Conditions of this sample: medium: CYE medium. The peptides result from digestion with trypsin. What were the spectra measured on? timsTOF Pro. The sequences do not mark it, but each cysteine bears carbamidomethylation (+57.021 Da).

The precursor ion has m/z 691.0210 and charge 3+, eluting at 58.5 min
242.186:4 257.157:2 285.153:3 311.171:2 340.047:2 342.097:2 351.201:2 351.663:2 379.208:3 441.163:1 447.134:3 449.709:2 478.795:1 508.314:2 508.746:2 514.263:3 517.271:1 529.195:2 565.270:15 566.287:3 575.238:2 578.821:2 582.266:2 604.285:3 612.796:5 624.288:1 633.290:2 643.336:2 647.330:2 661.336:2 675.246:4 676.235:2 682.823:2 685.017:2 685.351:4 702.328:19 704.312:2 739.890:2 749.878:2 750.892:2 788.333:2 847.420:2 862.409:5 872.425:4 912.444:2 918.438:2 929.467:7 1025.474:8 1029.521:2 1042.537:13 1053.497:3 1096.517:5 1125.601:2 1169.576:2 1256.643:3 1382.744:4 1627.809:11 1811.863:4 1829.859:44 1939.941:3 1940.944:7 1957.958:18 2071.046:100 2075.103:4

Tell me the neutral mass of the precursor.
That works out to 2070.041 Da: (m/z − 1.00728) × 3.

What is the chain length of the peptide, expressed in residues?
Peptide length = 18 residues.

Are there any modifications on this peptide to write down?
The answer is no.

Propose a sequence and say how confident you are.
LKSDEDVEILNIHGEGFR (confident, 99%)

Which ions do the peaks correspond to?
242.19 is b2, 351.66 is y6^2, 379.21 is y3, 447.13 is SDED internal, 449.71 is b8-H2O^2, 565.27 is y5, 685.02 is prec-H2O^3, 685.35 is b12^2, 702.33 is y6, 749.88 is y13^2, 912.44 is y8-NH3, 929.47 is y8, 1029.52 is b9, 1042.54 is y9, 1256.64 is b11, 1627.81 is y14, 1811.86 is y16-H2O, 1829.86 is y16, 1939.94 is y17-H2O, 1940.94 is y17-NH3, 1957.96 is y17, 2071.05 is prec

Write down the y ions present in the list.
y3, y5, y6, y8, y9, y13, y14, y16 and y17.